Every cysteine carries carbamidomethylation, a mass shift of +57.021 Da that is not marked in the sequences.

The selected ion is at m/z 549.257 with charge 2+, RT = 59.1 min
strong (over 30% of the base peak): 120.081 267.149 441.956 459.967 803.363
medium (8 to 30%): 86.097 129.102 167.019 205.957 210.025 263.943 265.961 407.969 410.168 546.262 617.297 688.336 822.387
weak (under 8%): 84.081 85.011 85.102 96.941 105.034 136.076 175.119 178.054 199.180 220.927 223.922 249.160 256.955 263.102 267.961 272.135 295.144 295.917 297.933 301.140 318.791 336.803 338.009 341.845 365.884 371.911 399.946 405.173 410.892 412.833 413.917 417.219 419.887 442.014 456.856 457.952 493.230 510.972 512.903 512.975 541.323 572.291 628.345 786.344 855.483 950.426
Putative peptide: FFDAAEQNR (99%)
Molecular formula: C48H68N14O16; Monoisotopic mass: 1096.4938 Da; Bond coverage: 7 of 8; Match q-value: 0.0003; Neutral mass: 1096.499 Da; Order not fixed by the main ion series: Q7-N8
Ion assignments:
imm F: 120.081
y1: 175.119
int. FD: 263.102
a2: 267.149
y2-NH3: 272.135
b2: 295.144
int. FDAA: 405.173
b3: 410.168
y3: 417.219
y4: 546.262
y5: 617.297
y6: 688.336
y7: 803.363
y8: 950.426

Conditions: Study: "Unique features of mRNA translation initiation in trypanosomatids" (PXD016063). Species listed for the study: Leishmania tarentolae and Trypanosoma cruzi strain CL Brener. Digestion protease: trypsin. MS used: Q Exactive.